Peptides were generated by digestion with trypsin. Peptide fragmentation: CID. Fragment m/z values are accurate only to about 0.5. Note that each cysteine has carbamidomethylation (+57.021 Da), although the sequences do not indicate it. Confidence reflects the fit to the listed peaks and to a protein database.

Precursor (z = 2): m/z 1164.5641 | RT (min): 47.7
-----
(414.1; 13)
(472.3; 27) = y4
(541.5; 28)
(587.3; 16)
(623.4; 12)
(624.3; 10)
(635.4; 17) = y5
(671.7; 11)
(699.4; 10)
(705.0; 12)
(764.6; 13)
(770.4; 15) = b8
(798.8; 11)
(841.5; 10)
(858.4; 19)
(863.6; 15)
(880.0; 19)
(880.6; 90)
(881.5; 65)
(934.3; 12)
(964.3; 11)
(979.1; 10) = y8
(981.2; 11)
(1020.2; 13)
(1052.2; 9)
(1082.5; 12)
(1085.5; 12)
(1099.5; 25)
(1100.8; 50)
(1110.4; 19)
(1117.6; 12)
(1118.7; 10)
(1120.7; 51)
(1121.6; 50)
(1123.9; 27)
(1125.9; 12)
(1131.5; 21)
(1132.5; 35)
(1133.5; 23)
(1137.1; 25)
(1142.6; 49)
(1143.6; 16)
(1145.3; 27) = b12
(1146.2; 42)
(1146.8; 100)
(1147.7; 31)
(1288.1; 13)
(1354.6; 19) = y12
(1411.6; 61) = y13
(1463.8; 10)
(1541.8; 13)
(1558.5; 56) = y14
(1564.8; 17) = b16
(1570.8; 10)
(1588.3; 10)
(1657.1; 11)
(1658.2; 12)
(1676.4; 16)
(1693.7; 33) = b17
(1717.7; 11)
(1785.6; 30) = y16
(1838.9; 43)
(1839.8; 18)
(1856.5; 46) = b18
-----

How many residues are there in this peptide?
Residues: 22.

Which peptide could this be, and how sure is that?
VASDAVQVFGGNGFNTEYPVEK (confidence 99%)

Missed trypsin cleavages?
No.

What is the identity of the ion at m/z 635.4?
The signal at m/z 635.4 corresponds to y5, namely the last 5 residues (YPVEK), charge 1+.

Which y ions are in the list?
y4, y5, y8, y12, y13, y14 and y16.